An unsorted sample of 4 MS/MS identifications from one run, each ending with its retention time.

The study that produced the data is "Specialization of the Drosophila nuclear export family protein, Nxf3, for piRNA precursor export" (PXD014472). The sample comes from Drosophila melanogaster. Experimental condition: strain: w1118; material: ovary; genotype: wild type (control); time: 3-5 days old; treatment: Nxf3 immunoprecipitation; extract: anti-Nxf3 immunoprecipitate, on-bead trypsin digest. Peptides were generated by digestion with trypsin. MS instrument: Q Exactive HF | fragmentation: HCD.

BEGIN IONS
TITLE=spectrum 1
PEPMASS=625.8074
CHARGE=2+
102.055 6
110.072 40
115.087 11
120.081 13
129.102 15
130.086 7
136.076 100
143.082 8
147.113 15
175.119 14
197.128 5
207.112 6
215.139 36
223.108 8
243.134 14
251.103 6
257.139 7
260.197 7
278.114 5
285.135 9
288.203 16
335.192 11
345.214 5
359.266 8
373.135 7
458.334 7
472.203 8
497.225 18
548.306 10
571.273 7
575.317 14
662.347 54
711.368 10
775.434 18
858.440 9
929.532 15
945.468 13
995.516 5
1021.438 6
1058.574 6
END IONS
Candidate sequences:
* AAYSFYNVSTK, probability 99%
Ion assignments:
115.087 a2
120.081 imm F
129.102 y1-H2O
130.086 y1-NH3
136.076 imm Y
143.082 b2
147.113 y1
335.192 y3
548.306 y5
711.368 y6
858.440 y7
945.468 y8
Elution time: 39.0 minutes

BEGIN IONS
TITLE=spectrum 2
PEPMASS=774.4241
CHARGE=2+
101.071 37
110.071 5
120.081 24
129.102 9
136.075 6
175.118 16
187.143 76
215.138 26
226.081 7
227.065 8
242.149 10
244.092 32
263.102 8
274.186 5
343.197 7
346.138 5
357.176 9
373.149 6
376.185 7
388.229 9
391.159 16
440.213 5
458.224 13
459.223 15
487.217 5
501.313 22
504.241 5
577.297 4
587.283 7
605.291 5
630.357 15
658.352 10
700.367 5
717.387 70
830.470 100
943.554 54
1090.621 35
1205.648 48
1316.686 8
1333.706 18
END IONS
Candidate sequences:
* TLQDFILSELNVR, probability 99%
Ion assignments:
101.071 imm Q
120.081 imm F
175.118 y1
187.143 a2
215.138 b2
242.149 internal-LQ
244.092 internal-QD
263.102 internal-DF
274.186 y2
343.197 b3
357.176 internal-LQD
376.185 internal-DFI
388.229 y3
391.159 internal-QDF
440.213 b4-H2O
458.224 b4
501.313 y4
504.241 internal-LQDF
577.297 a5
587.283 b5-H2O
605.291 b5
630.357 y5
658.352 y11-H2O^2
700.367 b6-H2O
717.387 y6
830.470 y7
943.554 y8
1090.621 y9
1205.648 y10
1316.686 y11-NH3
1333.706 y11
Elution time: 77.5 minutes

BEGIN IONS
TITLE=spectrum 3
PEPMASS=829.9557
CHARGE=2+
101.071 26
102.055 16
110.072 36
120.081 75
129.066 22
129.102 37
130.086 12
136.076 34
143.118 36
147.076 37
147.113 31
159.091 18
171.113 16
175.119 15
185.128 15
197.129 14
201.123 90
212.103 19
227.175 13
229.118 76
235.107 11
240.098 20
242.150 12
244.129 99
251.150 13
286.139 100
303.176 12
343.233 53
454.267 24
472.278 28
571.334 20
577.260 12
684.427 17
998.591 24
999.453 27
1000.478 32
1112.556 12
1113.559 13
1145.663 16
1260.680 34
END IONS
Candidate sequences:
* DLGIDFSNLLVEPVK, probability 99%
Ion assignments:
102.055 imm E
120.081 imm F
129.102 y1-H2O
130.086 y1-NH3
143.118 internal-LG-CO
147.113 y1
171.113 internal-LG
197.129 internal-PV
201.123 a2
227.175 internal-LL
229.118 b2
235.107 internal-FS
286.139 b3
343.233 y3
454.267 y4-H2O
472.278 y4
684.427 y6
998.591 y9
1145.663 y10
1260.680 y11
Elution time: 78.4 minutes

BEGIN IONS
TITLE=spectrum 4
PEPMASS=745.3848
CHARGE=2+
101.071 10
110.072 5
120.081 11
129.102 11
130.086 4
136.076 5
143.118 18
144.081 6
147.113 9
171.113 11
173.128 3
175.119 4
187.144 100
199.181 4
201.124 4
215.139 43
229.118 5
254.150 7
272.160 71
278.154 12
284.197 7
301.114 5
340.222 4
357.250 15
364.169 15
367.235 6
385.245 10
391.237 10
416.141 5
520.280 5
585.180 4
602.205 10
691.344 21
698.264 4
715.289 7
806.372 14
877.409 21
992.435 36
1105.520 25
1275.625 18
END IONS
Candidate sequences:
* TLGLLDADGNEIMK, probability 99%
Ion assignments:
129.102 y1-H2O
130.086 y1-NH3
143.118 internal-LG-CO
147.113 y1
171.113 internal-LG
187.144 a2
201.124 internal-LD-CO
215.139 b2
229.118 internal-LD
254.150 b3-H2O
272.160 b3
278.154 y2
284.197 internal-LGL
301.114 internal-GNE
357.250 a4
367.235 b4-H2O
385.245 b4
391.237 y3
416.141 internal-DGNE
520.280 y4
691.344 y6
806.372 y7
877.409 y8
992.435 y9
1105.520 y10
1275.625 y12
Elution time: 55.5 minutes